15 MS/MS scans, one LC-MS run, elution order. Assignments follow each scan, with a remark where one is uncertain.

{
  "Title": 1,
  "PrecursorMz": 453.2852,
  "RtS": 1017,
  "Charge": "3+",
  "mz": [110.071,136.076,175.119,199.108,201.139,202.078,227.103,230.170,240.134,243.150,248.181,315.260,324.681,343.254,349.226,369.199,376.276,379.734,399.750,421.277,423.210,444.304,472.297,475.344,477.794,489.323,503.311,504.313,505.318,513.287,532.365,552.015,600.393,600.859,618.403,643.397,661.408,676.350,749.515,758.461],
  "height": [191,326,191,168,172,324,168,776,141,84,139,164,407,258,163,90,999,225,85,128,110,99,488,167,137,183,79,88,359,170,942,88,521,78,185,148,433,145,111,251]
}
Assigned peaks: [(376.276, "y1 +K(+229.16)"), (475.344, "y2 +V"), (532.365, "y3 +G"), (661.408, "y4 +E"), (758.461, "y5 +P"), (379.734, "y5^2"), (600.393, "b3 +IEK(+229.16)"), (349.226, "b4^2 +P"), (643.397, "y4-H2O"), (230.170, "intact tag")]
Candidates:
- IEK(+229.16)PEGVK(+229.16) [98%]

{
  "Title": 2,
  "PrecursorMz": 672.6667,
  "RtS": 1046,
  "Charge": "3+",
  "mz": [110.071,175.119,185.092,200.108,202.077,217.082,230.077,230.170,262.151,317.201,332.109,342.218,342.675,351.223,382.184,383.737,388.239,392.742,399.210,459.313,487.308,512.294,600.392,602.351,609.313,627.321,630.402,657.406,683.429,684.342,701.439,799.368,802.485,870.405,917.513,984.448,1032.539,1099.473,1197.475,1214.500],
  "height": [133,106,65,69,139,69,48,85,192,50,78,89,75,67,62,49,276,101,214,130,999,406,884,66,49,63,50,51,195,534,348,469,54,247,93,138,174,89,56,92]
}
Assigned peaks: [(175.119, "y1 +R"), (262.151, "y2 +S"), (399.210, "y3 +H"), (200.108, "y3^2"), (512.294, "y4 +I"), (627.321, "y5 +D"), (684.342, "y6 +G"), (342.675, "y6^2"), (799.368, "y7 +D"), (870.405, "y8 +A"), (317.201, "b1 +(+229.16)-S"), (388.239, "b2 +A"), (487.308, "b3 +V"), (600.392, "b4 +L"), (382.184, "y3-NH3"), (609.313, "y5-H2O"), (1197.475, "y11-H2O"), (459.313, "a3"), (217.082, "internal-TD"), (332.109, "internal-TDD"), (110.071, "imm H"), (230.170, "intact tag")]
Candidates:
- (+229.16)-SAVLPTDDDADGDIHSR as its M+3 isotope [80%]
- (+229.16)-SAVLTPDDDADGDIHSR as its M+3 isotope [20%]
These differ by one swap of neighbours.

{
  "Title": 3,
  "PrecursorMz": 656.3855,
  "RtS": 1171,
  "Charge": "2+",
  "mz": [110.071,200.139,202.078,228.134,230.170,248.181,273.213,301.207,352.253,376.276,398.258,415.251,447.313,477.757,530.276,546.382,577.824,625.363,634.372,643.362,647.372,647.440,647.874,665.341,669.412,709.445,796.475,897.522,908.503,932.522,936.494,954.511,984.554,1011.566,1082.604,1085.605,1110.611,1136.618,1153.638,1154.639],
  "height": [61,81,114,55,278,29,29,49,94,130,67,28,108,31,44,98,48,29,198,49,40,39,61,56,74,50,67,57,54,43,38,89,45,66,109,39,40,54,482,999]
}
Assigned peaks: [(376.276, "y1 +K(+229.16)"), (897.522, "y6"), (1011.566, "y7 +N"), (301.207, "b1 +(+229.16)-A"), (415.251, "b2 +N"), (665.341, "b4 +VE(+21.98)"), (936.494, "b7 +ATV"), (273.213, "a1"), (908.503, "a7"), (647.874, "precursor-NH3^2"), (230.170, "intact tag")]
Candidates:
- (+229.16)-ANVEATVK(+229.16), carrying a sodium ion in place of a proton (+21.982 Da) at an undetermined site [40%]

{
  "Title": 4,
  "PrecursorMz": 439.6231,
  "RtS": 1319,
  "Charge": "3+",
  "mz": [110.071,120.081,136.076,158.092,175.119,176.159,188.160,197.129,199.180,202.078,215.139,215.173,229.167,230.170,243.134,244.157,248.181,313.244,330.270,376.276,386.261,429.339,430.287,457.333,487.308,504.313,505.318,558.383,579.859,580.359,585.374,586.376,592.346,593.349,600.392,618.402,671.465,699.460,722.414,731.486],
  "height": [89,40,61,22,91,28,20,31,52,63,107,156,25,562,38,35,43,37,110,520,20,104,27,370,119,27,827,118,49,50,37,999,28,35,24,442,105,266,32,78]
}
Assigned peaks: [(376.276, "y1 +K(+229.16)"), (505.318, "y2 +E"), (618.402, "y3 +L"), (731.486, "y4 +I"), (457.333, "b2 +K(+229.16)V"), (229.167, "b2^2"), (586.376, "b3 +E"), (699.460, "b4 +I"), (487.308, "y2-H2O"), (244.157, "y2-H2O^2"), (600.392, "y3-H2O"), (330.270, "a1"), (429.339, "a2"), (558.383, "a3"), (671.465, "a4"), (215.139, "internal-EI-CO"), (243.134, "internal-EI"), (230.170, "intact tag")]
Candidates:
- K(+229.16)VEILEK(+229.16) [75%]

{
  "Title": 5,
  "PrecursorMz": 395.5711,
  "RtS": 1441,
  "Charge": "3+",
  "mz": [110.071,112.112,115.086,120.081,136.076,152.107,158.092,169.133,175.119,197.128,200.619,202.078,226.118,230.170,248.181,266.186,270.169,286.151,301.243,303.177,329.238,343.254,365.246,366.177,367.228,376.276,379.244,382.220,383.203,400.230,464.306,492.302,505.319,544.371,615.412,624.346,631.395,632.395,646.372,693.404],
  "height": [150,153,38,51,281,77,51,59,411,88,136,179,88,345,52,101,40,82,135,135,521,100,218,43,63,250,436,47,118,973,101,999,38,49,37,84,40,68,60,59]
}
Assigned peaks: [(175.119, "y1 +R"), (303.177, "y2 +Q"), (400.230, "y3 +P"), (200.619, "y3^2"), (693.404, "y6 +PT(-18.01)I"), (329.238, "b1 +(+229.16)-V"), (492.302, "b2 +Y"), (158.092, "y1-NH3"), (286.151, "y2-NH3"), (382.220, "y3-H2O"), (383.203, "y3-NH3"), (301.243, "a1"), (464.306, "a2"), (169.133, "internal-T(-18.01)I-CO"), (197.128, "internal-T(-18.01)I"), (226.118, "internal-PQ"), (136.076, "imm Y"), (230.170, "intact tag")]
Candidates:
- (+229.16)-VYPT(-18.01)IPQR [85%]

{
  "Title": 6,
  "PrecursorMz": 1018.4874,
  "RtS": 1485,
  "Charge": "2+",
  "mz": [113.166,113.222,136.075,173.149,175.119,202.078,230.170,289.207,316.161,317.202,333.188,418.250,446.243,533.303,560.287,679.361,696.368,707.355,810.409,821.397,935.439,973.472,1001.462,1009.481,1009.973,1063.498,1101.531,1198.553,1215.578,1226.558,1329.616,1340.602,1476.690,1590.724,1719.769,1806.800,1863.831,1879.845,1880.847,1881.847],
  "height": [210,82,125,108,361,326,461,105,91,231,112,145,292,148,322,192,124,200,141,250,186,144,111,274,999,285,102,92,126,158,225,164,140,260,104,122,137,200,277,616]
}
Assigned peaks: [(175.119, "y1 +R"), (333.188, "y3 +SA"), (533.303, "y5 +SL"), (696.368, "y6 +Y"), (810.409, "y7 +N"), (973.472, "y8 +Y"), (1101.531, "y9 +Q"), (1215.578, "y10 +N"), (1329.616, "y11 +N"), (1476.690, "y12 +F"), (1719.769, "y14 +EN"), (317.202, "b1 +(+229.16)-S"), (446.243, "b2 +E"), (560.287, "b3 +N"), (707.355, "b4 +F"), (821.397, "b5 +N"), (935.439, "b6 +N"), (1063.498, "b7 +Q"), (1226.558, "b8 +Y"), (1340.602, "b9 +N"), (316.161, "y3-NH3"), (1198.553, "y10-NH3"), (289.207, "a1"), (418.250, "a2"), (679.361, "a4"), (1009.481, "precursor-H2O^2"), (1009.973, "precursor-NH3^2"), (136.075, "imm Y"), (230.170, "intact tag")]
Candidates:
- (+229.16)-SENFNNQYNYSLSAR [99%]

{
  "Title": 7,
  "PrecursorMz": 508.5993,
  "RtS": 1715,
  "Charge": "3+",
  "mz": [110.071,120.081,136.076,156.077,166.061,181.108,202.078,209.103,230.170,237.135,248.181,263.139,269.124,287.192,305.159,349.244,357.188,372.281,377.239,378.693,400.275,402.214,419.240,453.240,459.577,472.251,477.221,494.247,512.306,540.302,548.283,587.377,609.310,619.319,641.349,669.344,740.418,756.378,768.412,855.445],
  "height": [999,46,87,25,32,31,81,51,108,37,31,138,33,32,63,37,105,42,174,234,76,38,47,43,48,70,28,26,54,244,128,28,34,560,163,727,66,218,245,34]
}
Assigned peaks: [(263.139, "y2 +PF"), (419.240, "y3 +R"), (548.283, "y4 +E"), (619.319, "y5 +A"), (756.378, "y6 +H"), (378.693, "y6^2"), (855.445, "y7 +V"), (377.239, "b1 +(+229.16)-F"), (540.302, "b2 +Y"), (669.344, "b3 +E"), (768.412, "b4 +V"), (453.240, "b5^2 +H"), (402.214, "y3-NH3"), (349.244, "a1"), (512.306, "a2"), (641.349, "a3"), (740.418, "a4"), (181.108, "internal-HA-CO"), (209.103, "internal-HA"), (237.135, "internal-VH"), (357.188, "internal-AER"), (494.247, "internal-HAER"), (110.071, "imm H"), (120.081, "imm F"), (136.076, "imm Y"), (230.170, "intact tag")]
Candidates:
- (+229.16)-FYEVHAERPF [99%]

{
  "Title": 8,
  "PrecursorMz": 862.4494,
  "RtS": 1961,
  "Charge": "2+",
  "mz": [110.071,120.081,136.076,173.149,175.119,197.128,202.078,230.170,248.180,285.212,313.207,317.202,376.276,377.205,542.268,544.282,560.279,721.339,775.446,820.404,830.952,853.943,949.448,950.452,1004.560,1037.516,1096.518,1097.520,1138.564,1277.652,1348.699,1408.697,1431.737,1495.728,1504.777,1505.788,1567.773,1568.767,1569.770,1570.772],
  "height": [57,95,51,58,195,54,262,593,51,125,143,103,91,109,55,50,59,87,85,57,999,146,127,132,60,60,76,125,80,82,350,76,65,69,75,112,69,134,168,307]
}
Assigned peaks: [(175.119, "y1 +R"), (775.446, "y7"), (317.202, "b1 +(+229.16)-S"), (721.339, "b5"), (820.404, "b6 +V"), (949.448, "b7 +E"), (1096.518, "b8 +F"), (120.081, "imm F"), (230.170, "intact tag"), (950.452, "b7 13C")]
Candidates:
- (+229.16)-SMGSEVEFPVVASR [85%]

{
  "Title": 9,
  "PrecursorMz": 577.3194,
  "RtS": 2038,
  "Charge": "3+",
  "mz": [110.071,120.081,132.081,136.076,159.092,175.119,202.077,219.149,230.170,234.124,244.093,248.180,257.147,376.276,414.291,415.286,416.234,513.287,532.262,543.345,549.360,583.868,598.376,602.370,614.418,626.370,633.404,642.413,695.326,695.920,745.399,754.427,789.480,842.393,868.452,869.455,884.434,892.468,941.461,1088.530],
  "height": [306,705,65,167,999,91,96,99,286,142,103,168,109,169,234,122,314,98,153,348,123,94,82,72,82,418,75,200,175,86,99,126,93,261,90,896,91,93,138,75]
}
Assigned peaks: [(175.119, "y1 +R"), (532.262, "y4 +GWN"), (695.326, "y5 +Y"), (842.393, "y6 +F"), (941.461, "y7 +V"), (1088.530, "y8 +F"), (415.286, "b2 +K(+229.16)G"), (543.345, "b3 +Q"), (642.413, "b4 +V"), (789.480, "b5 +F"), (614.418, "a4"), (120.081, "imm F"), (136.076, "imm Y"), (159.092, "imm W"), (230.170, "intact tag")]
Candidates:
- K(+229.16)GQVFVFYGWNR [95%]

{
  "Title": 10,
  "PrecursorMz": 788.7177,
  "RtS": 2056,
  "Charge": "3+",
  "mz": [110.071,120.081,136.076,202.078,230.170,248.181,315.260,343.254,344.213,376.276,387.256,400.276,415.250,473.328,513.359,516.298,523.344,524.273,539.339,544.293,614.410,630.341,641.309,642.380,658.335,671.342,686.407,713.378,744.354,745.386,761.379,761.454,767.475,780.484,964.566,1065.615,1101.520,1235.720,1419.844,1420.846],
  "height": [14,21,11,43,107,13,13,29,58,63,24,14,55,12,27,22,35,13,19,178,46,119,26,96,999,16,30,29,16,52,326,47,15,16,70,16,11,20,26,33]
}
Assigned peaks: [(376.276, "y1 +K(+229.16)"), (523.344, "y2 +F"), (686.407, "y3 +Y"), (524.273, "b2 +(+229.16)-MY"), (671.342, "b3 +F"), (1101.520, "b8"), (120.081, "imm F"), (136.076, "imm Y"), (230.170, "intact tag")]
Candidates:
- (+229.16)-MYFTTNGGASTGNM(+15.99)YFK(+229.16) [90%]

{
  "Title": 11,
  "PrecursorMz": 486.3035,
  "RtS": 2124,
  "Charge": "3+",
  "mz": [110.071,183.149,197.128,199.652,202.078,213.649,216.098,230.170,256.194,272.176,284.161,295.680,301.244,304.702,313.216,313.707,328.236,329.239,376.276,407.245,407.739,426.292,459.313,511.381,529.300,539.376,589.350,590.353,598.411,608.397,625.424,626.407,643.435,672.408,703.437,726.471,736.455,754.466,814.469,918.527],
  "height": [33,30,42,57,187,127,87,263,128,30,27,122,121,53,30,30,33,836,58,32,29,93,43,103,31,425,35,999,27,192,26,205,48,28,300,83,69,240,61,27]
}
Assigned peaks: [(376.276, "y1 +K(+229.16)"), (459.313, "y2 +T(-18.01)"), (590.353, "y3 +M"), (295.680, "y3^2"), (703.437, "y4 +I"), (918.527, "y6 +SQ"), (329.239, "b1 +(+229.16)-V"), (426.292, "b2 +P"), (539.376, "b3 +I"), (626.407, "b4 +S"), (754.466, "b5 +Q"), (814.469, "y5-NH3"), (407.245, "y5-H2O^2"), (407.739, "y5-NH3^2"), (608.397, "b4-H2O"), (736.455, "b5-H2O"), (301.244, "a1"), (511.381, "a3"), (598.411, "a4"), (726.471, "a5"), (216.098, "internal-SQ"), (230.170, "intact tag")]
Candidates:
- (+229.16)-VPISQIMT(-18.01)K(+229.16) [90%]

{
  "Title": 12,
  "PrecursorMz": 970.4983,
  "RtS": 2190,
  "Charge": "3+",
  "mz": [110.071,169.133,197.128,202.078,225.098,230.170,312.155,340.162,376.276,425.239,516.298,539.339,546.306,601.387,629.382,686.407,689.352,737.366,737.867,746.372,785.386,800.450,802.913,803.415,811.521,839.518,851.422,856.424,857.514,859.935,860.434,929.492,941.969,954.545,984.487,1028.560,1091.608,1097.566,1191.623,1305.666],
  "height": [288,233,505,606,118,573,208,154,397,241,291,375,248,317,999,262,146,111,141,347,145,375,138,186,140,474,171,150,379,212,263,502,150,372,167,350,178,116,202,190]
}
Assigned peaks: [(376.276, "y1 +K(+229.16)"), (539.339, "y2 +Y"), (686.407, "y3 +F"), (800.450, "y4 +N"), (929.492, "y5 +E"), (1028.560, "y6 +V"), (1191.623, "y7 +Y"), (1305.666, "y8 +N"), (860.434, "y20^3"), (516.298, "b3 +(+229.16)-TQG"), (629.382, "b4 +L"), (839.518, "b6 +PL"), (954.545, "b7 +N(+0.98)"), (1091.608, "b8 +H"), (546.306, "b8^2"), (689.352, "b11^2 +GDN"), (746.372, "b12^2 +N"), (802.913, "b13^2 +L"), (859.935, "b14^2 +N"), (737.366, "b12-H2O^2"), (851.422, "b14-NH3^2"), (601.387, "a4"), (811.521, "a6"), (110.071, "imm H"), (230.170, "intact tag"), (737.867, "b12-H2O^2 13C"), (803.415, "b13^2 13C")]
Candidates:
- (+229.16)-TQGLPLN(+0.98)HGDNNLNYVENFYK(+229.16) [99%]

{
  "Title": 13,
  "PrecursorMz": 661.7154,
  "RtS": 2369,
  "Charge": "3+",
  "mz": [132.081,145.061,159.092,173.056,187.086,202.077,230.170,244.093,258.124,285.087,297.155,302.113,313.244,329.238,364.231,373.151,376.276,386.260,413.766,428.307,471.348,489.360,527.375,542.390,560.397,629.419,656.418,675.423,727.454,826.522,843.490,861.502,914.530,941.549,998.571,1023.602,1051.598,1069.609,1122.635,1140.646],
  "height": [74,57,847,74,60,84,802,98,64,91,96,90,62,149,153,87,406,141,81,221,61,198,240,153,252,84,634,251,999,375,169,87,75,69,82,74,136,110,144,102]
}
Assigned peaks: [(376.276, "y1 +K(+229.16)"), (489.360, "y2 +L"), (560.397, "y3 +A"), (675.423, "y4 +D"), (861.502, "y5 +W"), (329.238, "b1 +(+229.16)-V"), (428.307, "b2 +V"), (527.375, "b3 +V"), (656.418, "b4 +E"), (727.454, "b5 +A"), (826.522, "b6 +V"), (1051.598, "b9 +N(-17.03)GA"), (1122.635, "b10 +A"), (471.348, "y2-H2O"), (843.490, "y5-H2O"), (914.530, "y6-H2O"), (1023.602, "a9"), (258.124, "internal-AW"), (302.113, "internal-WD"), (373.151, "internal-AWD"), (159.092, "imm W"), (230.170, "intact tag")]
Candidates:
- (+229.16)-VVVEAVN(-17.03)GAAWDALK(+229.16) [70%]

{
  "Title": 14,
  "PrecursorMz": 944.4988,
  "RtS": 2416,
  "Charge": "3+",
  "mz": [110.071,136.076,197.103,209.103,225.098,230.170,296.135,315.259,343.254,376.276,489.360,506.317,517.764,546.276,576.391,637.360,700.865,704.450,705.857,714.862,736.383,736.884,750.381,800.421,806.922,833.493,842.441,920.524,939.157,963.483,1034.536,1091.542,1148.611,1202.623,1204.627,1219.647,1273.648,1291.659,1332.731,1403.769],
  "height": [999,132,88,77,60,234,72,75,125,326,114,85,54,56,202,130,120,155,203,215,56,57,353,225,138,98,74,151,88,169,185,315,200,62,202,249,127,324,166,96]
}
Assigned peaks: -
Candidates: not identified

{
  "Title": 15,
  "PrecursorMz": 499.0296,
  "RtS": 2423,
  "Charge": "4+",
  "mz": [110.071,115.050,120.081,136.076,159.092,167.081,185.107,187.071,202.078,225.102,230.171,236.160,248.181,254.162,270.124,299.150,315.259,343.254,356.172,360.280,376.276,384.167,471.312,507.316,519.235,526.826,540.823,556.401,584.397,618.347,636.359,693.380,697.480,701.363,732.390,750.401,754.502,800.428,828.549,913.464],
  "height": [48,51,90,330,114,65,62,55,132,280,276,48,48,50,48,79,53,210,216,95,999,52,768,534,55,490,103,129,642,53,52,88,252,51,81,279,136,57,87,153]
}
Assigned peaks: [(376.276, "y1 +K(+229.16)"), (507.316, "y2 +M"), (254.162, "y2^2"), (636.359, "y3 +E"), (693.380, "y4 +G"), (750.401, "y5 +G"), (913.464, "y6 +Y"), (343.254, "b1 +(+229.16)-L"), (471.312, "b2 +Q"), (584.397, "b3 +I"), (697.480, "b4 +I"), (754.502, "b5 +G"), (618.347, "y3-H2O"), (732.390, "y5-H2O"), (315.259, "a1"), (556.401, "a3"), (115.050, "internal-GG"), (187.071, "internal-GE"), (270.124, "internal-T(-18.01)W"), (384.167, "internal-GGT(-18.01)W"), (136.076, "imm Y"), (159.092, "imm W"), (230.171, "intact tag")]
Candidates:
- (+229.16)-LQIIGGT(-18.01)WYGGEMK(+229.16) [85%]

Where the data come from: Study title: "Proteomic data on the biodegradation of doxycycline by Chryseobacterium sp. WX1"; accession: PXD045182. Organism: Chryseobacterium sp. P567. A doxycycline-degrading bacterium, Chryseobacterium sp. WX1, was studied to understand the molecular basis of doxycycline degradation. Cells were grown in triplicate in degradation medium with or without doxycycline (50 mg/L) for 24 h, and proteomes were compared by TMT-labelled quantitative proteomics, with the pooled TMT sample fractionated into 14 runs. Cells lysed in 8 M urea/1% SDS with sonication, BCA quantified, reduced, alkylated, digested; peptides TMT-labelled, pooled, fractionated by high-pH C18 UPLC; fractions analysed on Orbitrap Exploris 480. Experimental condition: strain: WX1; material: cells; time: 24 h; medium: doxycycline degradation medium. The proteins underwent trypsin digestion. The instrument was Orbitrap Exploris 480, and the fragmentation method was HCD.